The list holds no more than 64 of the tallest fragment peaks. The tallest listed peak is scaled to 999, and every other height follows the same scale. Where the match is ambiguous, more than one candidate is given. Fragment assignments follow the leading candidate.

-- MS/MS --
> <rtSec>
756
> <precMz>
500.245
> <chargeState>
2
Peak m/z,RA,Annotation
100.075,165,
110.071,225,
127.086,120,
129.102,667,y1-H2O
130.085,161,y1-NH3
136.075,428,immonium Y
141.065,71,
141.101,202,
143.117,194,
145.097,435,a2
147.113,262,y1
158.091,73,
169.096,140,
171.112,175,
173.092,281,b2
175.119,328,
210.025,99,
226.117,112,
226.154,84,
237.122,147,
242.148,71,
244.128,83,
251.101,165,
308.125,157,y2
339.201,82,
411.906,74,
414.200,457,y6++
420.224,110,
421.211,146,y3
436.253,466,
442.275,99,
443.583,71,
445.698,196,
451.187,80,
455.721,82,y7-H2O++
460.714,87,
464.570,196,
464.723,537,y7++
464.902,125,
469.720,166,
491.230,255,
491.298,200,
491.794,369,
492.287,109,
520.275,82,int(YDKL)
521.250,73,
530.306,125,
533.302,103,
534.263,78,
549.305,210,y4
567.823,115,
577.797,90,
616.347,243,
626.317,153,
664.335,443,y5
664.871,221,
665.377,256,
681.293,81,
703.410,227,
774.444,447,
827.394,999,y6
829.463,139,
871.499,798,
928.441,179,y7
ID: ATYDKLC[+58.0055]K 99%
Modified residues: carboxymethylation on C7
Calculated mass: 998.4743 Da
Share of listed intensity explained: 40%
Backbone bonds with an ion: 7 of 7
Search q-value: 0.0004
Protein: Small ribosomal subunit protein eS25 (RPS25, P62851)
Neutral mass: 998.475 Da
Order not shown by the fragments: none
Probable second peptide in the scan: KPAGLISASR (2+), giving y1 (175.119); b2 (226.154); y5 (533.302); y7 (703.410); y8 (774.444); y9 (871.499)

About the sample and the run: Origin (species): Homo sapiens. Experimental condition: material: sperm; extract: acid-extracted protamines, gel bands of protamine 1 and 2. Proteolysis was carried out with trypsin. The instrument used was Orbitrap Fusion Lumos.